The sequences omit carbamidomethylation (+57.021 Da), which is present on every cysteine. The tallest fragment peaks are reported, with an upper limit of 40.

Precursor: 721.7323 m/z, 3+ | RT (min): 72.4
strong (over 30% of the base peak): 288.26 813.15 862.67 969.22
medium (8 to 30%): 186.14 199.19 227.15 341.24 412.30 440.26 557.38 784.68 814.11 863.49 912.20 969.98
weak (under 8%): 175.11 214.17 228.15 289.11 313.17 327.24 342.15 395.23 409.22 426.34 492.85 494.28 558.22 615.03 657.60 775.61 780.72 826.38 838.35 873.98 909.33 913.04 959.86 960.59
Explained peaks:
ion	m/z
y1	175.11
y2	288.26
y9 2+	492.85
y11 2+	615.03
y14 2+	784.68
y15 2+	813.15
y16 2+	862.67
y17 2+	912.20
y18 2+	969.22
b2	227.15
b3	341.24
b4	440.26
a2	199.19
a3	313.17
a4	412.30
y10 2+ or y5-H2O	557.38
Potential peptides: {"ILNVVGEPIDERGPVATDLR": "very strong, 99%"}
Calculated monoisotopic mass: 2162.1695 Da
Share of listed intensity explained: 76%
Bonds covered: 9 of 19
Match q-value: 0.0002
Order not shown by the fragments: E7-I9, D10-E11, R12-D18

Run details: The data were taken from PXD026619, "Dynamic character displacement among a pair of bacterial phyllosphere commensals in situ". The study's record names Rhizobium sp. Leaf68 and Sphingomonas sp. Leaf257. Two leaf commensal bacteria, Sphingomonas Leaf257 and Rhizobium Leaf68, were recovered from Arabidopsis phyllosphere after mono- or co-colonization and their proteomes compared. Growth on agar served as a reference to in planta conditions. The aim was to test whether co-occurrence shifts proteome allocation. Digestion protease: trypsin. Recorded with HCD fragmentation (instrument: Orbitrap Fusion). Fragments were measured at unit resolution, so match them within 0.5 m/z.